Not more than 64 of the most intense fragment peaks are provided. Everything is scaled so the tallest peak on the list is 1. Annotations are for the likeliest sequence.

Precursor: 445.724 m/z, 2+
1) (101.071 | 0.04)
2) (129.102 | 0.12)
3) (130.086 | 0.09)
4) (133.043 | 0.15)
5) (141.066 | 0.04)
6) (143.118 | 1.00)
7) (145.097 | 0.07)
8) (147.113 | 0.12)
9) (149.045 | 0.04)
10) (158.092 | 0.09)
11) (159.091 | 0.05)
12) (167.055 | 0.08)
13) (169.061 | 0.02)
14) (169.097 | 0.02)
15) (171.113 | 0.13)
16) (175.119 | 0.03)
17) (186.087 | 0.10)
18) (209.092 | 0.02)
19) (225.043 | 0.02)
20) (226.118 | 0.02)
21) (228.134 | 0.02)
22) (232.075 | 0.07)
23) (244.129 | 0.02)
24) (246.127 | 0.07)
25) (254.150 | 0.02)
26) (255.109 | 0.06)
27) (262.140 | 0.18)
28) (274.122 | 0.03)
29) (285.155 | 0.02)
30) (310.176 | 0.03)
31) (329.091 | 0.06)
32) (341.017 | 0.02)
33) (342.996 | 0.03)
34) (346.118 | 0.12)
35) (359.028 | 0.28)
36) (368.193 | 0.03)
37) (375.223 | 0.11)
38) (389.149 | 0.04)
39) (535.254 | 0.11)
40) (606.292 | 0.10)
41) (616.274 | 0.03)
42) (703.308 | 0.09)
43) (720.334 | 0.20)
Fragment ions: 147.113 is y1, 262.140 is y2, 375.223 is y3, 535.254 is y4, 606.292 is y5, 720.334 is y6, 171.113 is b2, 285.155 is b3, 129.102 is y1-H2O, 130.086 is y1-NH3, 244.129 is y2-H2O, 703.308 is y6-NH3, 143.118 is a2, 158.092 is internal NA-CO, 186.087 is internal NA, 228.134 is internal LN, 232.075 is internal AC(+57.02), 246.127 is internal C(+57.02)L-CO, 274.122 is internal C(+57.02)L, 346.118 is internal NAC(+57.02), 389.149 is internal C(+57.02)LD, 133.043 is imm(C(cam))
Sequence: GLNAC(+57.02)LDK
Certainty: 0.99
Alternative assignments: none found
Mods: carbamidomethylation on C5
Matched intensity: 75%
Observed mass: 889.433 Da
Specificity: one end was not made by the enzyme
Residues whose order the peaks leave open: G1-L2

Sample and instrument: The sample derives from Synechococcus elongatus PCC 7942 = FACHB-805. Sample conditions: strain: PCC 7942; material: isolated thylakoid membranes; genotype: wild type; medium: BG11; treatment: growth light (40 µmol photons m-2 s-1); time: 14 days. The proteins underwent trypsin digestion. MS/MS acquired on Q Exactive.